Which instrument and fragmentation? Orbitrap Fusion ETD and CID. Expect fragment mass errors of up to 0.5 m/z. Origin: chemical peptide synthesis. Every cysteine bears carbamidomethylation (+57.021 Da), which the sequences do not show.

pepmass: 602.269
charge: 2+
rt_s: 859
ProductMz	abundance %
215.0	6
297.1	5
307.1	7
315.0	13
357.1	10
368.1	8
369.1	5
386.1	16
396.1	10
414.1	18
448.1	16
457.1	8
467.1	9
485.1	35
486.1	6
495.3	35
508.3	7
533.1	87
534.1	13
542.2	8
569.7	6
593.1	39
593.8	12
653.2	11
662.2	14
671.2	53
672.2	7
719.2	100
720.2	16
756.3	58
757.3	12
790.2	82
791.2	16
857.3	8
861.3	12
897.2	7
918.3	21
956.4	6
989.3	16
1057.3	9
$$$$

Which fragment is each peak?
215.0 is b2; 307.1 is y2; 315.0 is a4; 386.1 is a5; 396.1 is b5-H2O; 414.1 is b5; 457.1 is a6; 467.1 is b6-H2O; 485.1 is b6; 486.1 is b6+i; 495.3 is y10^2; 533.1 is y4; 534.1 is y4+i; 542.2 is b7; 593.1 is precursor-H2O^2; 653.2 is b8-H2O; 662.2 is y5; 671.2 is b8; 672.2 is b8+i; 719.2 is y6; 720.2 is y6+i; 790.2 is y7; 791.2 is y7+i; 861.3 is y8; 897.2 is b10; 918.3 is y9; 989.3 is y10; 1057.3 is b11

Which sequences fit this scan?
VDAGAAGEPECK
Confidence in the match: high

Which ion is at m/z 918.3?
At m/z 918.3: y9, corresponding to the last 9 residues (GAAGEPECK), charge 1+.

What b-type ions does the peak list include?
b2, b5, b6, b7, b8, b10 and b11.

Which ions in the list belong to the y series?
y2, y4, y5, y6, y7, y8, y9 and y10.

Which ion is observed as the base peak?
The annotation at m/z 719.2 is y6, which stands for the last 6 residues (GEPECK), charge 1+.